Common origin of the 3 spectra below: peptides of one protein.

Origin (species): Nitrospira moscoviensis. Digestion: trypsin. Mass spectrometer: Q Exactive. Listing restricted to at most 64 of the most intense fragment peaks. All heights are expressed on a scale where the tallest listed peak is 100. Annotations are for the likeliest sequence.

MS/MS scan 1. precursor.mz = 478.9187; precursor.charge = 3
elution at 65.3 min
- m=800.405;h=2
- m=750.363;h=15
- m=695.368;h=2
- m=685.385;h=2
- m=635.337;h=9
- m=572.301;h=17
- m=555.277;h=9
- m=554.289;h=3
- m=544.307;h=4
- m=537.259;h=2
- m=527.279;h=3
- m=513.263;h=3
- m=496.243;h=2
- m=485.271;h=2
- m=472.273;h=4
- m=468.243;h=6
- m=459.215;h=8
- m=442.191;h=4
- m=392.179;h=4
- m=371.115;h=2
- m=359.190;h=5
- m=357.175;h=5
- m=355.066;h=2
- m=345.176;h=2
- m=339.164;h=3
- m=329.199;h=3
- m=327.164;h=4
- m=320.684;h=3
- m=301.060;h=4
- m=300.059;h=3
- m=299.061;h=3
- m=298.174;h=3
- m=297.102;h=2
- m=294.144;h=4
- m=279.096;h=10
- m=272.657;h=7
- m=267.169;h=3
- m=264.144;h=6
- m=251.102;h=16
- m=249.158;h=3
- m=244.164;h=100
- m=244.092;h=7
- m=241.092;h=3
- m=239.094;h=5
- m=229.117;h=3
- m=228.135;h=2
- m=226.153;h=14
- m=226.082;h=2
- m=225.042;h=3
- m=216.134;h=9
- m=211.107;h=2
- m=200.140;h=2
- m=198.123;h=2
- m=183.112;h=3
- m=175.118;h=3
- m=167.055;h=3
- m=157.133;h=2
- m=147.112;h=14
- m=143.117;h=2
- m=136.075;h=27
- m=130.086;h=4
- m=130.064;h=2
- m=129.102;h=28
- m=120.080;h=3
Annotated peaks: 147.112 y1 +K; 244.164 y2 +P; 359.190 y3 +D; 472.273 y4 +L; 635.337 y5 +Y; 750.363 y6 +D; 216.134 b2 +SK; 345.176 b3 +E; 459.215 b4 +N; 572.301 b5 +L; 685.385 b6 +L; 800.405 b7 +D; 129.102 y1-H2O; 130.086 y1-NH3; 226.153 y2-H2O; 198.123 b2-H2O; 327.164 b3-H2O; 442.191 b4-NH3; 554.289 b5-H2O; 555.277 b5-NH3; 544.307 a5; 200.140 internal NL-CO; 226.082 internal EN-H2O; 228.135 internal NL; 229.117 internal LD; 244.092 internal EN; 251.102 internal DY-CO; 279.096 internal DY; 339.164 internal ENL-H2O; 357.175 internal ENL; 392.179 internal LDY; 485.271 internal KENL; 136.075 immonium Y
Candidate peptides: {"SKENLLDYLDPK": "99%"}

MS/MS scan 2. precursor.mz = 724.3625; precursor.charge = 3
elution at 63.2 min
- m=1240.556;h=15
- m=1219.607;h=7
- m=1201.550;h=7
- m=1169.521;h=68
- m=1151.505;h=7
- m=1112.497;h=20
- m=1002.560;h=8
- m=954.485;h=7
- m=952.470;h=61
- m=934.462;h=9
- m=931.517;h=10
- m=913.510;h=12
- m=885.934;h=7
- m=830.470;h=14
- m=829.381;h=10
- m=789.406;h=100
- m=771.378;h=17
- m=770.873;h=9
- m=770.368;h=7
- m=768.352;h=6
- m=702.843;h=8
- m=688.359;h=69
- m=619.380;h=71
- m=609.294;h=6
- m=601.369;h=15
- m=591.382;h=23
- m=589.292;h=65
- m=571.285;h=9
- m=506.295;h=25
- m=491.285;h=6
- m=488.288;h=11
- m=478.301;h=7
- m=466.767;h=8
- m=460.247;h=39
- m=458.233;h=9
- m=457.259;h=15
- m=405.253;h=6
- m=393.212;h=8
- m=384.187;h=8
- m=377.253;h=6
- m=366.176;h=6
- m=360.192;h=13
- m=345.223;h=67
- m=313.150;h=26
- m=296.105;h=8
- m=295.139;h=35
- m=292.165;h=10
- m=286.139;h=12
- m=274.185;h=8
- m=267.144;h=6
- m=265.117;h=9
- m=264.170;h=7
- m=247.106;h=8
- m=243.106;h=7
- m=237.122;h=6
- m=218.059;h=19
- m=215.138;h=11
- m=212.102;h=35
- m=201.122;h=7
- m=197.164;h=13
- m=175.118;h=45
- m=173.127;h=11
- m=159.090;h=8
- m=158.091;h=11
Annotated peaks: 175.118 y1 +R; 274.185 y2 +V; 345.223 y3 +A; 460.247 y4 +D; 589.292 y5 +E; 688.359 y6 +V; 789.406 y7 +T; 952.470 y8 +Y; 1112.497 y9 +C(+57.02); 1169.521 y10 +G; 1240.556 y11 +A; 292.165 b2 +KY; 393.212 b3 +T; 506.295 b4 +I; 619.380 b5 +L; 830.470 b7 +PN; 931.517 b8 +T; 1002.560 b9 +A; 1219.607 b11 +GC(+57.02); 158.091 y1-NH3; 571.285 y5-H2O; 934.462 y8-H2O; 1151.505 y10-H2O; 488.288 b4-H2O; 601.369 b5-H2O; 913.510 b8-H2O; 457.259 b8-H2O++; 264.170 a2; 478.301 a4; 591.382 a5; 173.127 internal TV-CO; 201.122 internal TV; 212.102 internal PN; 215.138 internal TI; 218.059 internal GC(+57.02); 237.122 internal YT-CO; 247.106 internal YT-H2O; 265.117 internal YT; 286.139 internal DAV; 295.139 internal PNT-H2O; 313.150 internal PNT; 384.187 internal PNTA; 491.285 internal YTIL
Candidate peptides: {"KYTILPNTAGC(+57.02)YTVEDAVR": "99%"}

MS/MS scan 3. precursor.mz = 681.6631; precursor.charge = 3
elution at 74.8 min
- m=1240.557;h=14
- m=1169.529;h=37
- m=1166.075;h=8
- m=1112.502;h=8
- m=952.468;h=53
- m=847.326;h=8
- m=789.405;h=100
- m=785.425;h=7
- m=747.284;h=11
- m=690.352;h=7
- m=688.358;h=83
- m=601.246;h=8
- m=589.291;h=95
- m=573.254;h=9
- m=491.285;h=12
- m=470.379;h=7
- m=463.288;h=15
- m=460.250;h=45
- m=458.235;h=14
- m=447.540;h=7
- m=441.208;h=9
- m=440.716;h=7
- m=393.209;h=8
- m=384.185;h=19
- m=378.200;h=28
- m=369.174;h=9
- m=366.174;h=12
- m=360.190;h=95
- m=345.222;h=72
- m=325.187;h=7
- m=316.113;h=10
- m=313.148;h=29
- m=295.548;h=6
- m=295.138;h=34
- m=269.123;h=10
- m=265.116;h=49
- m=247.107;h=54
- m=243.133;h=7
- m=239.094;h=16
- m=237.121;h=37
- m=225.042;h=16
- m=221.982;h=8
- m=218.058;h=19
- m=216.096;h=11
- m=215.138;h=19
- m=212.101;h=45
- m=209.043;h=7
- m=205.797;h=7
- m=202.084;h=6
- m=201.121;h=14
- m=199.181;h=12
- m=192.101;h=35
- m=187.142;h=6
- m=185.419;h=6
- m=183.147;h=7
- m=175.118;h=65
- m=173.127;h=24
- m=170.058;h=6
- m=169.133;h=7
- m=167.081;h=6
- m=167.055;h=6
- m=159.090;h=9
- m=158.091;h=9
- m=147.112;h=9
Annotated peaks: 175.118 y1 +R; 345.222 y3 +AV; 460.250 y4 +D; 589.291 y5 +E; 688.358 y6 +V; 789.405 y7 +T; 952.468 y8 +Y; 1112.502 y9 +C(+57.02); 1169.529 y10 +G; 1240.557 y11 +A; 265.116 b2 +YT; 378.200 b3 +I; 491.285 b4 +L; 158.091 y1-NH3; 247.107 b2-H2O; 360.190 b3-H2O; 237.121 a2; 463.288 a4; 173.127 internal TV-CO; 187.142 internal TI-CO; 201.121 internal TV; 212.101 internal PN; 215.138 internal TI; 216.096 internal NT; 218.058 internal GC(+57.02); 295.138 internal PNT-H2O; 313.148 internal PNT; 316.113 internal EDA; 325.187 internal LPN; 384.185 internal PNTA; 441.208 internal PNTAG
Candidate peptides: {"YTILPNTAGC(+57.02)YTVEDAVR": "99%"}

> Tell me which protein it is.
Thiazole synthase (thiG, A0A0K2GH65).

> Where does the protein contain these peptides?
SKENLLDYLDPK (55-66), KYTILPNTAGCYTVEDAVR (67-85), YTILPNTAGCYTVEDAVR (68-85).

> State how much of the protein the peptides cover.
Of the 257 residues in the protein, the peptides cover 31, or 12%.